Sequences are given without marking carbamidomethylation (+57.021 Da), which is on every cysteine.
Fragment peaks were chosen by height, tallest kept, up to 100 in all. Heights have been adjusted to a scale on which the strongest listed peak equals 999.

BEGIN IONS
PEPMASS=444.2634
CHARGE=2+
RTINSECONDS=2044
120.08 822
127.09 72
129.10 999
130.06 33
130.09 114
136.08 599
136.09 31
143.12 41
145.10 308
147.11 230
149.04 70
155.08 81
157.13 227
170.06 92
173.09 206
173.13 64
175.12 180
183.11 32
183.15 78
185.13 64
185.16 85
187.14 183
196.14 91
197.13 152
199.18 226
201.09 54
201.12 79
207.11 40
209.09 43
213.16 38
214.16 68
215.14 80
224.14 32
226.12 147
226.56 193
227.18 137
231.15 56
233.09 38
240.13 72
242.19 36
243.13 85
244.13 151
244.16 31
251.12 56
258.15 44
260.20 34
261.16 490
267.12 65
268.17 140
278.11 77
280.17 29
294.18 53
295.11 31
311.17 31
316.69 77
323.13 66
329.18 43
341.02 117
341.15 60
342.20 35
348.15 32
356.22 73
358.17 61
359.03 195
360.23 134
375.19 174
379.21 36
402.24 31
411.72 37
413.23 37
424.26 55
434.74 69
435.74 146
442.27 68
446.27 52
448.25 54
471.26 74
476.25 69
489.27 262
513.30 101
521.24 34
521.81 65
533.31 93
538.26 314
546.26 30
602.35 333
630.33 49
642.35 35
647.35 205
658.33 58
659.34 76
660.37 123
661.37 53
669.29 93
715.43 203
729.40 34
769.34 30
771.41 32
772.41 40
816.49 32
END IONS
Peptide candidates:
1. ATLIEVNK [firm]
Modifications: none
Elemental formula: C39H70N10O13
Calculated mass: 886.5124 Da
Precursor mass error: -0.2 ppm
Cleavages seen: 6 of 7
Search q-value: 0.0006
Protein match: 2-oxoacid:ferredoxin oxidoreductase, gamma subunit (Ferpe_0351, H9UAE9)
Protein's organism: Fervidobacterium pennivorans
Fragment matches: 129.10 y(1)-H2O | 130.09 y(1)-NH3 | 145.10 a(2) | 147.11 y(1) | 155.08 b(2)-H2O | 173.09 b(2) | 244.13 y(2)-NH3 | 261.16 y(2) | 268.17 b(3)-H2O | 342.20 int IEV | 356.22 int LIE | 360.23 y(3) | 471.26 y(4)-H2O | 489.27 y(4) | 602.35 y(5) | 715.43 y(6)
Probable second peptide in the scan: ALKEAFMYNNK [z=3] - 185.13 b(2) | 442.27 b(4) | 513.30 b(5) | 538.26 y(4) | 660.37 b(6)

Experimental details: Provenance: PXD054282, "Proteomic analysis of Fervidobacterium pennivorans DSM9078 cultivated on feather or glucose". The sample originates from Fervidobacterium pennivorans DSM 9078. Recorded for this sample: strain: DSM 9078; genome: CP003260. The protease used was trypsin. Mass spectrometer used: Orbitrap Exploris 480.